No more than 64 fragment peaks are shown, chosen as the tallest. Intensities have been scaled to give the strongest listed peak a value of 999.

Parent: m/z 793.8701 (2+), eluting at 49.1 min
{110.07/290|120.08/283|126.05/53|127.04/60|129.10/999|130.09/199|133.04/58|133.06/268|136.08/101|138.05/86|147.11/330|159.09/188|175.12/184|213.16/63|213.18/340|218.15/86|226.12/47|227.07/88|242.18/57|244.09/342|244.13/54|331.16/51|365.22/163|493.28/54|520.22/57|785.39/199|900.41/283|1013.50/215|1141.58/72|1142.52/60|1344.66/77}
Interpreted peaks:
147.11,y1
218.15,y2
365.22,y3
493.28,y4
785.39,y6
900.41,y7
1013.50,y8
1141.58,y9
244.09,b2
129.10,y1-H2O
130.09,y1-NH3
227.07,b2-NH3
242.18,int. KI
244.13,int. DK
331.16,int. SDK
120.08,imm(F)
136.08,imm(Y)
Candidate: DQSDKIDYEQFAK
Estimated confidence: secure, 99%
Calculated mass: 1585.7260 Da
Error: -0.2 ppm
Bond coverage: 9 of 12
Organism: Dreissena polymorpha
Measured neutral mass: 1585.726 Da

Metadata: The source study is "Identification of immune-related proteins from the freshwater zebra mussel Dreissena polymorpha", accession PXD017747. Organism: Dreissena polymorpha. Enzyme: trypsin. The instrument used was Q Exactive HF.